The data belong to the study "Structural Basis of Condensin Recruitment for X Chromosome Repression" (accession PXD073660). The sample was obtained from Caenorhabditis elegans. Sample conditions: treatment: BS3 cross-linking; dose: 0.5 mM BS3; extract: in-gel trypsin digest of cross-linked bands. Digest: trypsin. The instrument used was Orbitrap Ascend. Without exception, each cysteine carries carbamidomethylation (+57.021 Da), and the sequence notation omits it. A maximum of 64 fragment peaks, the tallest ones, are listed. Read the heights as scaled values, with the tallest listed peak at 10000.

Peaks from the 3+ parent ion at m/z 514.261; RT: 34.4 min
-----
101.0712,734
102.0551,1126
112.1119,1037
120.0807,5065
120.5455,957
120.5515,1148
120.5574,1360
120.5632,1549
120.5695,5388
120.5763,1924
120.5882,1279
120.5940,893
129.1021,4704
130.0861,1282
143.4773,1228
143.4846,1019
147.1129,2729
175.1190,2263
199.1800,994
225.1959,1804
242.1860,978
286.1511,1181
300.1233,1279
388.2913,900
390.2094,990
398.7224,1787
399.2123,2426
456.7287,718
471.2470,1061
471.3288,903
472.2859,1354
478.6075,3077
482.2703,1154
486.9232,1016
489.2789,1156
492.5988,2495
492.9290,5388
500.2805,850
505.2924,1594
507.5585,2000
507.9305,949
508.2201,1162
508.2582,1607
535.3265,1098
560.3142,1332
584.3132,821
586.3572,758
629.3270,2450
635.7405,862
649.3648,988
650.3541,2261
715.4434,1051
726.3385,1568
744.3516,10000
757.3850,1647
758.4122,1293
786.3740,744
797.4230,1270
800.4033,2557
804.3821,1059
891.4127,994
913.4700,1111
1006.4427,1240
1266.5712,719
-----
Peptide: ERITEDFN[+0.9840]M[+15.9949]LKK
Conf.: 99%
Modified residues: deamidation on N8 and oxidation on M9 | Chemical formula: C66H109N17O23S | Intensity explained: 50% | Backbone bonds with an ion: 10 of 11 | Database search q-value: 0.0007 | Source protein: Mitotic chromosome and X-chromosome-associated protein mix-1 (mix-1, Q09591) | Species: Caenorhabditis elegans | Stretches of unproven order: I3-T4
Marked peaks: a(1) 102.06 | immonium F 120.08 | y(1)-H2O 129.10 | y(1)-NH3 130.09 | y(1) 147.11 | b(2) 286.15 | y(3) 388.29 | y(6)++ 399.21 | y(7)++ 456.73 | y(11)+++ 471.25 | y(4)-CH4SO 471.33 | a(4) 472.29 | b(4)-H2O 482.27 | parent-CH4SO+++ 492.93 | b(4) 500.28 | parent-H2O+++ 508.26 | y(4) 535.33 | y(5)-CH4SO 586.36 | b(5) 629.33 | y(5) 650.35 | b(6)-H2O 726.34 | b(6) 744.35 | y(6) 797.42 | b(7) 891.41 | b(8) 1006.44 | b(10) 1266.57